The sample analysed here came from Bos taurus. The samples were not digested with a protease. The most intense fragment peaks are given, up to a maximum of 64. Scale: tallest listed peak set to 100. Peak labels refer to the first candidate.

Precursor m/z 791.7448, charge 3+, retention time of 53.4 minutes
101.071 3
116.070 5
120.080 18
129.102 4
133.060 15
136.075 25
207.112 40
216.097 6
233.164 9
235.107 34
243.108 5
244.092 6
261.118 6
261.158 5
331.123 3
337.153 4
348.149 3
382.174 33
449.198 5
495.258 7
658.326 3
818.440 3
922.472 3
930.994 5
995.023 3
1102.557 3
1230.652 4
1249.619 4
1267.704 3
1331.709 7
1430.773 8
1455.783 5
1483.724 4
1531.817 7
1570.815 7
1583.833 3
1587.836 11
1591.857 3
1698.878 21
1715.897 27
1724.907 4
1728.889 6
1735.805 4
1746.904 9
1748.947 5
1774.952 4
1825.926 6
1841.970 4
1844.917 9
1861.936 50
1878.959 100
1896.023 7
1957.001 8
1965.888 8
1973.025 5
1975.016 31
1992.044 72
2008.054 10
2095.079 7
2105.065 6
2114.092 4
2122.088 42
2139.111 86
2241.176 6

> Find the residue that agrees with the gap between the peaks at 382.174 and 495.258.
The spacing of 113.084 matches leucine or isoleucine (L/I), whose residue mass is 113.084.

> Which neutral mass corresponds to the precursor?
2372.213 Da, which is the difference m/z − 1.00728 multiplied by 3.

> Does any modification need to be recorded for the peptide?
None.

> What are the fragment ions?
133.060: y1
261.118: y2
348.149: y3
449.198: y4
1587.836: y14
1715.897: y15
1878.959: y16
1992.044: y17
2139.111: y18
235.107: b2
382.174: b3
495.258: b4
658.326: b5
1483.724: b12
1724.907: b14
2241.176: b19
243.108: y2-H2O
244.092: y2-NH3
331.123: y3-NH3
1570.815: y14-NH3
1698.878: y15-NH3
1861.936: y16-NH3
1975.016: y17-NH3
2122.088: y18-NH3
2008.054: b17-H2O
2095.079: b18-H2O
207.112: a2
216.097: int. SQ
233.164: int. FL-CO
261.158: int. FL
101.071: Q immonium
120.080: F immonium
136.075: Y immonium

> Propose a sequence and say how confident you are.
AYFLYQQQGRLDKLTVTSQN
Match probability: 99%
Also possible: none in contention